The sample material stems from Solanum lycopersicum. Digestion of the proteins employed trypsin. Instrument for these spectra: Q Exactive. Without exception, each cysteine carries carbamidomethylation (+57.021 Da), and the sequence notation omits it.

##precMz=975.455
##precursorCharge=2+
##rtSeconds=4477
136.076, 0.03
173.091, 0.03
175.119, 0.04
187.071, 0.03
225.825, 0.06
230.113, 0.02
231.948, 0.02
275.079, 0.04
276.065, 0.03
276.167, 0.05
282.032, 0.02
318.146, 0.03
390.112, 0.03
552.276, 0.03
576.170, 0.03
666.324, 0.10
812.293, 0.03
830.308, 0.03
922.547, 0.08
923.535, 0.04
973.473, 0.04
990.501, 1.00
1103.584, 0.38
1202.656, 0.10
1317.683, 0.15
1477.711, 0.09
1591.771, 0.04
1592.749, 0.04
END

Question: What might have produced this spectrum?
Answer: {"TAGENCDVLPNLNFETR": 0.99}

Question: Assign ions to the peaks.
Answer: 175.119 [y1+] | 276.167 [y2+] | 552.276 [y4+] | 666.324 [y5+] | 990.501 [y8+] | 1103.584 [y9+] | 1202.656 [y10+] | 1317.683 [y11+] | 1477.711 [y12+] | 173.091 [b2+] | 230.113 [b3+] | 973.473 [y8-NH3+] | 830.308 [b8-NH3+] | 187.071 [int. GE] | 275.079 [int. NC] | 276.065 [int. CD]

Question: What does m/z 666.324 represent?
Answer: The ion observed at m/z 666.324 is y5+. It represents the last 5 residues (NFETR), charge 1+.